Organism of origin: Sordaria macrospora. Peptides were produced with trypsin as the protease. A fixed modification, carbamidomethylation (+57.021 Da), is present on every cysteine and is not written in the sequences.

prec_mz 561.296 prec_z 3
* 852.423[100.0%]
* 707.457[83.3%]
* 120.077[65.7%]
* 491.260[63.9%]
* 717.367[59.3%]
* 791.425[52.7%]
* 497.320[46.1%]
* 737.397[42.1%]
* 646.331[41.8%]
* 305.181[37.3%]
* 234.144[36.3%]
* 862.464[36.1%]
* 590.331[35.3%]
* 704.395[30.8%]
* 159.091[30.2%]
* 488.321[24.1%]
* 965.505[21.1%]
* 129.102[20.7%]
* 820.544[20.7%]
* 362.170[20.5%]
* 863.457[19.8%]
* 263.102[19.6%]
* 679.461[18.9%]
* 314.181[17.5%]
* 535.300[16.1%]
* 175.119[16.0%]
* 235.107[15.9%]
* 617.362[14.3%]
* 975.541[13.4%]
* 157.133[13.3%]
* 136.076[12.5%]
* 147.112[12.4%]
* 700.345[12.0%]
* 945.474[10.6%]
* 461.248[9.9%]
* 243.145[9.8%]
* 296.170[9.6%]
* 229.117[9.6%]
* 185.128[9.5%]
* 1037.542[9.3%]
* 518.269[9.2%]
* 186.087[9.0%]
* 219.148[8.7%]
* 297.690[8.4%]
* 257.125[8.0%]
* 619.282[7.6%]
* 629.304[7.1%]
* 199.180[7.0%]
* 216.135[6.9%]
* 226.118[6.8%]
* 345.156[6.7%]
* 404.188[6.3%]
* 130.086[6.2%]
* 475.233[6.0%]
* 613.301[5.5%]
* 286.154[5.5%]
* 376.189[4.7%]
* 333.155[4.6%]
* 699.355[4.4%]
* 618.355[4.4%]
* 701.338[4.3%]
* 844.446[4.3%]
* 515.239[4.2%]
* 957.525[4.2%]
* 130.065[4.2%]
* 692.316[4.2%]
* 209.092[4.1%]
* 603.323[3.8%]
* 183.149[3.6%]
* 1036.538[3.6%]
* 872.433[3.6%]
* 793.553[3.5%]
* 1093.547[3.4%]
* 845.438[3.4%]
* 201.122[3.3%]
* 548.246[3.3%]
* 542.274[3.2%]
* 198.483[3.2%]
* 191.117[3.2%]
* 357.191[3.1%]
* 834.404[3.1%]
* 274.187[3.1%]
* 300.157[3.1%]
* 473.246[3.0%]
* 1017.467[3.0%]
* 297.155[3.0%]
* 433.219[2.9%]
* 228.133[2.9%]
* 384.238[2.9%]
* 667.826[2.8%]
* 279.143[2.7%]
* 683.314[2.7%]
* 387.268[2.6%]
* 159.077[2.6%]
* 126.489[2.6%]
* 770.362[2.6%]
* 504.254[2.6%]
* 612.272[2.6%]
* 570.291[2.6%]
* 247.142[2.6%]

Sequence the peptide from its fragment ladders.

Converting the precursor at m/z 561.296 (3+) to neutral mass gives 1680.866 Da.

Stepping through the y ions from the C-terminus, beginning from water plus a proton (19.018):
y1 147.112: +128.094 = K
y2 234.144: +87.032 = S
y3 305.181: +71.037 = A
y4 491.260: +186.079 = W
y5 590.331: +99.071 = V
y6 737.397: +147.066 = F
y7 852.423: +115.026 = D
y8 965.505: +113.082 = L/I
y9 1036.538: +71.033 = A
From the last y ion to the intact peptide (MH+): 645.34 = a gap, left open

b series, read from the N-terminus, starting from a proton (1.007):
b2 243.145: +242.138 = tentatively E + L/I, or K + N, order unknown
b3 314.181: +71.036 = A
b4 461.248: +147.067 = F
b5 518.269: +57.021 = G
b6 646.331: +128.062 = Q
b7 717.367: +71.036 = A
b9 945.474: +228.107 = tentatively D + L/I, or E + V, or M + P, order unknown

Result: [gap 242.138]AFGQALDFVWASK, incomplete where a mass is shown. L = Leu or Ile.

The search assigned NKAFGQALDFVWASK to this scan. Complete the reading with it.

NK accounts for the 242.138 gap (calc. 242.138).
Total: 1680.862 Da calculated, 1680.866 Da from the precursor.

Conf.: high
Peak labels:
* 129.102 = y1-18
* 130.086 = y1-17
* 147.112 = y1
* 157.133 = int(AL-28)
* 159.077 = int(AS)
* 159.091 = Imm-W
* 185.128 = int(AL)
* 186.087 = int(GQ)
* 201.122 = int(LD-28)
* 216.135 = y2-18
* 219.148 = int(FV-28)
* 226.118 = b2-17
* 229.117 = int(LD)
* 234.144 = y2
* 235.107 = int(DF-28)
* 243.145 = b2
* 247.142 = int(FV)
* 257.125 = int(GQA)
* 263.102 = int(DF)
* 286.154 = int(VW)
* 296.170 = b3-18
* 297.155 = b3-17
* 300.157 = int(ALD)
* 305.181 = y3
* 314.181 = b3
* 333.155 = int(FGQ)
* 345.156 = int(WAS)
* 357.191 = int(VWA)
* 362.170 = int(DFV)
* 376.189 = int(LDF)
* 433.219 = int(FVW)
* 461.248 = b4
* 473.246 = b9(2+)
* 491.260 = y4
* 518.269 = b5
* 548.246 = int(DFVW)
* 590.331 = y5
* 629.304 = b6-17
* 646.331 = b6
* 699.355 = b7-18
* 700.345 = b7-17
* 717.367 = b7
* 737.397 = y6
* 834.404 = y7-18
* 852.423 = y7
* 945.474 = b9
* 965.505 = y8
* 1036.538 = y9